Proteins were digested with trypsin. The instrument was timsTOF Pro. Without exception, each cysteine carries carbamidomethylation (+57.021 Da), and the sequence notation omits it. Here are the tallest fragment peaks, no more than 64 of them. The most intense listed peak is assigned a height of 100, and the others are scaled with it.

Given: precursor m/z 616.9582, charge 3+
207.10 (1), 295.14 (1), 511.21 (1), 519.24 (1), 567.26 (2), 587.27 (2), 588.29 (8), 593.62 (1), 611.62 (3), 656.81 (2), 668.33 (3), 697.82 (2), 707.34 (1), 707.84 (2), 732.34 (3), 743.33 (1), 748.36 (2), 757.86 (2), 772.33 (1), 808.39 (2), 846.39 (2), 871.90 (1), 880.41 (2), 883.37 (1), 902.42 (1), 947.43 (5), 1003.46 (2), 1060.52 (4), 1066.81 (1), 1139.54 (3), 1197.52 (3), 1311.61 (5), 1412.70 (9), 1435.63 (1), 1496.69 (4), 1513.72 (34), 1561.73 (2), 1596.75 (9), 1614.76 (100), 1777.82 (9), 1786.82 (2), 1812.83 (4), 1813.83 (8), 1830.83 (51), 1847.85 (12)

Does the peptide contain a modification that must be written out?
No, none.

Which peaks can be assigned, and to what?
588.29 (y5) | 732.34 (y7) | 846.39 (y8) | 947.43 (y9) | 1060.52 (y10) | 1311.61 (y12) | 1513.72 (y14) | 1614.76 (y15) | 1777.82 (y16) | 902.42 (b8) | 1003.46 (b9) | 697.82 (y13-H2O(2+)) | 1496.69 (y14-NH3) | 748.36 (y14-H2O(2+)) | 1596.75 (y15-H2O) | 880.41 (y16-H2O(2+))

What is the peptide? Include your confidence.
1. AYTTTNHITNGSPNTEK - 99%